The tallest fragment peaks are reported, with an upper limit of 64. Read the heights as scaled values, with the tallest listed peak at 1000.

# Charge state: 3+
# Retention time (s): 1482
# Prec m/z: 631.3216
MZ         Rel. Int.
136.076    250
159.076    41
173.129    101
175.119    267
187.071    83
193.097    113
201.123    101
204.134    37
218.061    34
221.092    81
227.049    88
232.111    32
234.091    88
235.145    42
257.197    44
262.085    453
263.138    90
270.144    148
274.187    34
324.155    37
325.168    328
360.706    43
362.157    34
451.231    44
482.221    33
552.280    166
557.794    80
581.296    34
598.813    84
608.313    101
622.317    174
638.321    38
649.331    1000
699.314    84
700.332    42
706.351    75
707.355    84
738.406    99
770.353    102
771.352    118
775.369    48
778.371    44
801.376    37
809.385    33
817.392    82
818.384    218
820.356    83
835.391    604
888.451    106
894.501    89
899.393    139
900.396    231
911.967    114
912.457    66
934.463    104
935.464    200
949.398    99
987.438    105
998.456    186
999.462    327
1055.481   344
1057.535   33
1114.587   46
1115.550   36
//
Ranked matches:
1) KKPPEGTVGYGEPTFER [99%]
Modified residues: none; Formula: C85H130N22O27; Calculated monoisotopic mass: 1890.9476 Da; Precursor error: -2.4 ppm; Explained intensity: 57%; Backbone bonds with an ion: 10 of 16; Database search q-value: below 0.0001; Protein's organism: Frankia alni; Residues whose order the peaks leave open: P3-T7, F15-E16
Marked peaks: 175.12 y1+ | 451.23 y3+ | 552.28 y4+ | 649.33 y5+ | 325.17 y5++ | 778.37 y6+ | 835.39 y7+ | 998.46 y8+ | 1055.48 y9+ | 818.38 y15++ | 257.20 b2+ | 738.41 b7+ | 894.50 b9+ | 1114.59 b11+ | 557.79 b11++ | 622.32 b12++ | 817.39 y7-H2O+ | 809.39 y15-H2O++ | 360.71 b7-H2O++ | 159.08 GT internal | 173.13 TV-CO internal | 187.07 EG internal | 193.10 GY-CO internal | 201.12 TV internal | 221.09 GY internal | 324.16 PPE internal | 482.22 PPEGT internal | 136.08 immonium Y

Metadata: Sample organism: Frankia alni ACN14a. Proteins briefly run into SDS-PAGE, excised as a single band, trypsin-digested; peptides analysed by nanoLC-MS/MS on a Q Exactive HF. Recorded for this sample: strain: ACN14a. Protein digestion was performed with trypsin.